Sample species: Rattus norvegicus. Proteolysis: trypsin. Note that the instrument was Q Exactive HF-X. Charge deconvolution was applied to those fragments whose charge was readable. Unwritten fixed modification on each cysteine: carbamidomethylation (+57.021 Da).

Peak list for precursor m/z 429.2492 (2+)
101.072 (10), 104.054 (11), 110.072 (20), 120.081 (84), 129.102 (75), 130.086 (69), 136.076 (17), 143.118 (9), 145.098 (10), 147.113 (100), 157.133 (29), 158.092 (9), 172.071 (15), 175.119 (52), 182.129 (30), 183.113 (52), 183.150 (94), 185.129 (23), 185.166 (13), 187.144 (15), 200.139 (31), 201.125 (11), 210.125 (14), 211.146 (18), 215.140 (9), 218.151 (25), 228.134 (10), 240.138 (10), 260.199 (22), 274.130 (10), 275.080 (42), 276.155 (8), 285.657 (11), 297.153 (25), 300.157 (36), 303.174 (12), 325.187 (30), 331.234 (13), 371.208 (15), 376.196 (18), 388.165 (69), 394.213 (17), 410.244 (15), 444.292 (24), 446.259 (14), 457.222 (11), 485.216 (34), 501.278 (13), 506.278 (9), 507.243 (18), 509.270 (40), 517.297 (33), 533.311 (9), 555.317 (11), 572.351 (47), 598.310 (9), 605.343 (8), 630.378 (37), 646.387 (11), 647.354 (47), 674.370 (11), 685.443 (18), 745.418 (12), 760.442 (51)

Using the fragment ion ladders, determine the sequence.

The precursor ion (m/z 429.2492, charge 2+) has a neutral mass of 856.484 Da.

From a start of water plus a proton (19.018), the y ions read from the C-terminal end:
y1 147.113: +128.095 = K
y2 260.199: +113.086 = L/I
y4 533.311: +273.112 = a mass that would fit C(+57.02) + L/I, or S + W
y5 647.354: +114.043 = N
y6 760.442: +113.088 = L/I
Spacing between the final y ion and MH+: 97.05 = P

b ladder (N-terminus first), start = proton (1.007):
b2 211.146: +210.139 = a mass that would fit L/I + P
b3 325.187: +114.041 = N
b4 485.216: +160.029 = C(+57.02)
b5 598.310: +113.094 = L/I
Whole peptide (MH+, less water) minus the last b ion: 241.17 = a mass that would fit K + L/I

Matched to PLNCIIK, 856.484 Da calc. Telling L from I takes more than these masses.

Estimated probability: 0.95
Fragment matches:
129.102	y1-H2O+
130.086	y1-NH3+
147.113	y1+
183.150	a2+
211.146	b2+
260.199	y2+
325.187	b3+
388.165	int(LNC)
457.222	a4+
485.216	b4+
533.311	y4+
598.310	b5+
647.354	y5+
760.442	y6+